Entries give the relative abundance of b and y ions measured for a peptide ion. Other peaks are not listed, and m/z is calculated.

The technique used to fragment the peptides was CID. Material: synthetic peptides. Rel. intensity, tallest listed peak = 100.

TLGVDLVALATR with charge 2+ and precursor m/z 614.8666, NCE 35
1014.594 / 100 y10; 858.504 / 87 y8; 531.325 / 71 y5; 630.393 / 45 y6; 460.288 / 37 y4; 347.204 / 36 y3; 698.408 / 26 b7; 215.139 / 20 b2; 743.477 / 20 y7; 276.167 / 18 y2;
371.229 / 18 b4; 882.529 / 18 b9; 769.445 / 16 b8; 272.160 / 15 b3; 599.340 / 14 b6; 953.567 / 13 b10; 486.256 / 11 b5; 957.573 / 8 y9; 1054.614 / 6 b11; 372.242 / 3 y7(2+);
507.801 / 3 y10(2+); 564.343 / 3 y11(2+); 175.119 / 2 y1

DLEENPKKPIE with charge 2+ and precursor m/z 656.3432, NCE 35
954.489 / 100 b8; 711.440 / 79 y6; 598.830 / 72 y10(2+); 358.197 / 53 y3; 486.292 / 33 y4; 582.817 / 33 b10(2+); 825.483 / 33 y7; 542.288 / 31 y9(2+); 477.748 / 22 b8(2+); 487.203 / 20 b4;
229.118 / 15 b2; 826.394 / 15 b7; 601.246 / 14 b5; 1083.568 / 9 y9; 614.387 / 8 y5; 413.701 / 7 b7(2+); 356.224 / 6 y6(2+); 261.145 / 4 y2; 698.299 / 3 b6; 526.275 / 2 b9(2+);
1051.542 / 2 b9; 1164.626 / 2 b10

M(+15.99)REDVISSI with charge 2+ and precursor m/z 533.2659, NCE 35
760.366 / 100 b6; 847.398 / 43 b7; 306.166 / 41 y3; 467.719 / 31 b8(2+); 647.282 / 26 b5; 219.134 / 21 y2; 419.250 / 17 y4; 934.430 / 14 b8; 424.203 / 7 b7(2+); 380.687 / 6 b6(2+);
459.748 / 2 y8(2+); 518.318 / 2 y5; 548.213 / 2 b4; 762.388 / 2 y7

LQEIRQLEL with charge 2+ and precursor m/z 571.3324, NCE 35
505.785 / 100 b8(2+); 881.520 / 39 b7; 900.515 / 38 y7; 242.150 / 18 b2; 514.790 / 14 y8(2+); 658.388 / 13 y5; 771.472 / 12 y6; 371.193 / 10 b3; 484.277 / 9 b4; 640.378 / 7 b5;
261.145 / 6 y2; 441.264 / 6 b7(2+); 768.436 / 6 b6; 1010.563 / 5 b8; 450.761 / 4 y7(2+); 384.722 / 3 b6(2+); 502.287 / 3 y4; 374.229 / 2 y3

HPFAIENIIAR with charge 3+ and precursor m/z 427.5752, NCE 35
359.240 / 100 y3; 461.743 / 96 b8(2+); 246.156 / 35 y2; 809.394 / 31 b7; 405.201 / 16 b7(2+); 348.179 / 15 b6(2+); 586.367 / 15 y5; 518.285 / 13 b9(2+); 566.309 / 13 b5; 293.687 / 11 y5(2+);
695.351 / 10 b6; 453.224 / 9 b4; 472.324 / 8 y4; 283.658 / 5 b5(2+); 358.208 / 5 y6(2+); 553.803 / 3 b10(2+); 922.478 / 3 b8; 175.119 / 2 y1; 180.124 / 2 y3(2+); 227.116 / 2 b4(2+);
236.666 / 2 y4(2+); 382.187 / 2 b3; 235.119 / 1 b2; 715.410 / 1 y6

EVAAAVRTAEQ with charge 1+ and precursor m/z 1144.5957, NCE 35
998.527 / 100 b10; 1015.553 / 37 y10; 869.484 / 11 b9; 697.399 / 10 b7; 798.447 / 4 b8; 845.448 / 4 y8; 442.230 / 3 b5; 774.410 / 3 y7; 916.485 / 3 y9; 541.298 / 2 b6;
604.305 / 2 y5; 703.373 / 2 y6

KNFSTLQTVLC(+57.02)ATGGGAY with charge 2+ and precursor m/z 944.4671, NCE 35
1019.552 / 100 b9; 869.382 / 97 y9; 1132.636 / 75 b10; 853.930 / 52 b17(2+); 756.298 / 50 y8; 819.436 / 36 b7; 1464.752 / 29 b13; 1292.667 / 28 b11; 691.377 / 27 b6; 920.484 / 27 b8;
1069.498 / 27 y11; 1363.704 / 25 b12; 1197.557 / 24 y12; 525.230 / 15 y6; 596.267 / 14 y7; 818.412 / 12 b16(2+); 968.451 / 12 y10; 578.293 / 9 b5; 1310.641 / 9 y13; 789.901 / 8 b15(2+);
424.183 / 7 y5; 1521.773 / 6 b14; 761.390 / 5 b14(2+); 477.246 / 4 b4; 732.879 / 4 b13(2+); 1578.794 / 4 b15; 646.837 / 3 b11(2+); 1498.721 / 3 y15; 310.140 / 2 y3; 390.214 / 2 b3;
682.356 / 2 b12(2+); 1411.689 / 2 y14; 1645.789 / 2 y16; 367.161 / 1 y4

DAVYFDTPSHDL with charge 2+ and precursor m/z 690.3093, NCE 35
1094.479 / 100 y9; 568.273 / 94 y5; 931.416 / 86 y8; 624.762 / 81 b11(2+); 812.346 / 64 b7; 784.347 / 55 y7; 669.320 / 46 y6; 596.271 / 40 b5; 597.277 / 37 y10(2+); 286.140 / 34 b3;
449.203 / 26 b4; 632.796 / 20 y11(2+); 547.743 / 19 y9(2+); 711.298 / 15 b6; 384.188 / 7 y3; 567.249 / 6 b10(2+); 1133.490 / 5 b10; 1193.547 / 5 y10; 471.220 / 4 y4; 996.431 / 3 b9;
1248.517 / 3 b11; 247.129 / 1 y2; 909.399 / 1 b8

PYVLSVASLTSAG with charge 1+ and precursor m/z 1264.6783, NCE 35
1031.577 / 100 b10; 1189.646 / 93 b12; 1118.609 / 48 b11; 930.529 / 45 b9; 730.413 / 31 b7; 817.445 / 21 b8; 473.276 / 17 b4; 659.376 / 14 b6; 560.308 / 10 b5; 705.378 / 3 y8;
905.494 / 3 y10